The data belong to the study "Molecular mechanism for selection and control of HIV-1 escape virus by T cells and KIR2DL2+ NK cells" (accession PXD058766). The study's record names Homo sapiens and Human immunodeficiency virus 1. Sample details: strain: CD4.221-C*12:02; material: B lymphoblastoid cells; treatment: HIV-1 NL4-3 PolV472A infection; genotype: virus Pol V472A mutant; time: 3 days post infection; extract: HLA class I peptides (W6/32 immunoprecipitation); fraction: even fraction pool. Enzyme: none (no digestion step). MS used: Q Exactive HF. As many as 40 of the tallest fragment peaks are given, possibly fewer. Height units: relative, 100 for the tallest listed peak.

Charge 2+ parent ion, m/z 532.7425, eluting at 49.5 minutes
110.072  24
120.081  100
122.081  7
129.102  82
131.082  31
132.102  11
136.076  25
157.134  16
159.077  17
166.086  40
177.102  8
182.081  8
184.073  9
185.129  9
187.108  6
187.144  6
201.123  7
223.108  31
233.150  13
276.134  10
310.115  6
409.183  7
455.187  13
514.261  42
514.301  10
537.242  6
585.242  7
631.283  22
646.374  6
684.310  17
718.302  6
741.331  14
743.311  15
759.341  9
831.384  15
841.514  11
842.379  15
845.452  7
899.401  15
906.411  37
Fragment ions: 120.08: immonium F, 166.09: y1, 906.41: y8, 131.08: a2, 223.11: y2, 110.07: immonium H, 631.28: y6, 159.08: b2, 743.31: b7, 842.38: b8, 899.40: b9, 741.33: y7-H2O, 276.13: int(FQ), 759.34: y7, 409.18: int(GHDV), 310.12: int(GHD)
Peptide: SAFQGHDVGF (0.99)
Elemental formula: C48H65N13O15 | Theoretical neutral mass: 1063.4723 Da | Explained intensity: 53% | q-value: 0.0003 | From protein: Protein HTATIP2 (HTATIP2, Q9BUP3) | Position in protein: 80-89 | Species: Homo sapiens | Residues the ladder does not order: S1-A2, G5-D7